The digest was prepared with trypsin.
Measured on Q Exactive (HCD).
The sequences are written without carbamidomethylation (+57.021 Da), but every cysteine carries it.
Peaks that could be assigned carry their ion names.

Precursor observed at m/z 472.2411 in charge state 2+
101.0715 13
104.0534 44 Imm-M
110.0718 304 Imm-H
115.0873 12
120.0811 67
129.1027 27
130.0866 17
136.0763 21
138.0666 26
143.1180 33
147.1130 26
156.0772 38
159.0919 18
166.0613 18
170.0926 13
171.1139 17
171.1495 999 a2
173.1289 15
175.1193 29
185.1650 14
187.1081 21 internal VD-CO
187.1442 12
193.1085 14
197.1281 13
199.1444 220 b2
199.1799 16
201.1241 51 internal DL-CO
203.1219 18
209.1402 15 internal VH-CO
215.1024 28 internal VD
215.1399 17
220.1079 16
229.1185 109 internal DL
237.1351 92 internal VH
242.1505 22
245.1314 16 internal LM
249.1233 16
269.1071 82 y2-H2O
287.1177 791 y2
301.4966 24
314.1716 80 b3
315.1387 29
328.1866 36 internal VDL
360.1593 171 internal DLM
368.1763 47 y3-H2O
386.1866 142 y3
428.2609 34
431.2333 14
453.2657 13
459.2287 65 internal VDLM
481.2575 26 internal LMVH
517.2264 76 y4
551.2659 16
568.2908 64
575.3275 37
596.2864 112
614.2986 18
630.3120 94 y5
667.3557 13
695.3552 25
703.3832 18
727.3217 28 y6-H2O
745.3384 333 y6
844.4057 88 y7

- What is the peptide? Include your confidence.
  VVDLMVHM
Estimated probability: 0.99
Next best: none found

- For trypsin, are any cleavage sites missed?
  Count: 0.

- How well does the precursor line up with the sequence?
  The mass error is +1.0 ppm, as the calculated m/z is 472.2406.

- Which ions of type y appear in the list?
  y2, y3, y4, y5, y6 and y7.